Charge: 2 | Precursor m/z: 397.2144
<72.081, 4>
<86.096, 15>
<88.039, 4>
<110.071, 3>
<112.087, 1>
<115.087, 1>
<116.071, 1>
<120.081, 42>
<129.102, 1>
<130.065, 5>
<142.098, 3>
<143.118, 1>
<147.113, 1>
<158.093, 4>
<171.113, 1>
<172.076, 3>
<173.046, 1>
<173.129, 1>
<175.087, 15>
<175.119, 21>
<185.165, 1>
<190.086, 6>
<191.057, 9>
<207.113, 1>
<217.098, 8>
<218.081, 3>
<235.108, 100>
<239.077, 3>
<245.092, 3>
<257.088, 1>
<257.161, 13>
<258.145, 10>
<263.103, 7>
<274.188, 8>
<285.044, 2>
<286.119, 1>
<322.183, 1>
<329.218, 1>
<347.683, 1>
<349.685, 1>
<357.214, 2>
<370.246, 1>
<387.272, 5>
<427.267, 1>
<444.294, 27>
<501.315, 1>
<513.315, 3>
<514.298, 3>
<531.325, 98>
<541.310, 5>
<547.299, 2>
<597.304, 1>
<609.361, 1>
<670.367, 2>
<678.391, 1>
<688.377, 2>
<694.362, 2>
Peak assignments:
y(1) +R	175.12
y(2) +V	274.19
y(3) +I	387.27
y(4) +G	444.29
y(5) +S	531.33
y(6) +F	678.39
b(2) +DF	263.10
y(1)-NH3	158.09
y(2)-NH3	257.16
y(3)-NH3	370.25
y(4)-NH3	427.27
y(5)-H2O	513.32
y(5)-NH3	514.30
b(2)-H2O	245.09
a(1)	88.04
a(2)	235.11
internal GI-CO	143.12
internal GI	171.11
internal SGI	258.15
internal SGIV	357.21
immonium V	72.08
immonium L/I	86.10
immonium R-NH3	112.09
immonium F	120.08
Putative peptide: DFSGIVR [firm, 98%]
Formula: C35H56N10O11
Explained intensity: 80%
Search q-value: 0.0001
Residues the ladder does not order: none

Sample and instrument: Species sampled: Toxoplasma gondii ME49. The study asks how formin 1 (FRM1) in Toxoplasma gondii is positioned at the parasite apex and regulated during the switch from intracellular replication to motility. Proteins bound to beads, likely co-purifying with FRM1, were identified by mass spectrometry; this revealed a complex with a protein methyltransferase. The sample: strain: ME49; extract: in-gel tryptic digest. The peptides result from digestion with trypsin. The experiment used Orbitrap Eclipse as its mass spectrometer.